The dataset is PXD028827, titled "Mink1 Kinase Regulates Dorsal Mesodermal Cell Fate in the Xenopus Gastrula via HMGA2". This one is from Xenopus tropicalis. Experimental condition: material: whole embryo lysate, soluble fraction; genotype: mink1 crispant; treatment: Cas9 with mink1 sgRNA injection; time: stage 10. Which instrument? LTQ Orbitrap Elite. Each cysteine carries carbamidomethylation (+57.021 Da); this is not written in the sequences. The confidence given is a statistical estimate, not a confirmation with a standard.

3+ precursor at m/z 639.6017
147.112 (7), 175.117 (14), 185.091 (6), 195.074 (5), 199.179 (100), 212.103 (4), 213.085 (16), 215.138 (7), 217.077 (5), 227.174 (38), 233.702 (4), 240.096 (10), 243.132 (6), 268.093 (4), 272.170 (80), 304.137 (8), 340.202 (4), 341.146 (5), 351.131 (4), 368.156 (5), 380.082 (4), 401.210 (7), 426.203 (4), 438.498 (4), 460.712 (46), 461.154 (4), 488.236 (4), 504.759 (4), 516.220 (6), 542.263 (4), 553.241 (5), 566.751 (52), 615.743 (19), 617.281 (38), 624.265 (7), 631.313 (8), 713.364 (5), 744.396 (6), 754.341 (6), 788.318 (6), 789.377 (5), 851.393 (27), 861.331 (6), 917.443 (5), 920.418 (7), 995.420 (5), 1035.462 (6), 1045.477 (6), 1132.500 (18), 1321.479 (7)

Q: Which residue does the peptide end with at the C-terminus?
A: R (arginine).

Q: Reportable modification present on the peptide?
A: Yes. Modification(s): phosphorylation on S9.

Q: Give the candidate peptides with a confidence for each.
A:
1. LLETDDPDS(+79.97)PHSEEPR (99%)

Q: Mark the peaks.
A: 175.117 is y(1); 185.091 is internal DP-CO; 199.179 is a(2); 213.085 is internal DP; 215.138 is internal LE-CO; 217.077 is internal TD; 227.174 is b(2); 243.132 is internal LE; 272.170 is y(2); 380.082 is internal PDS(+79.97); 401.210 is y(3); 426.203 is y(7)++; 460.712 is y(8)-H3PO4++; 461.154 is internal ETDD; 566.751 is y(10)-H3PO4++; 615.743 is y(10)++; 617.281 is y(5); 624.265 is y(11)-H3PO4++; 754.341 is y(6); 851.393 is y(7); 920.418 is y(8)-H3PO4; 1132.500 is y(10)-H3PO4

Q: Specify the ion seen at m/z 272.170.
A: The peak at m/z 272.170 is assigned to y(2), which represents the last 2 residues (PR), charge 1+.

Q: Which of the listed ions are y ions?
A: y1, y2, y3, y5, y6, y7 and y10.

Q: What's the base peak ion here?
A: Assignment for m/z 199.179: a(2), i.e. the first 2 residues (LL), charge 1+, minus CO.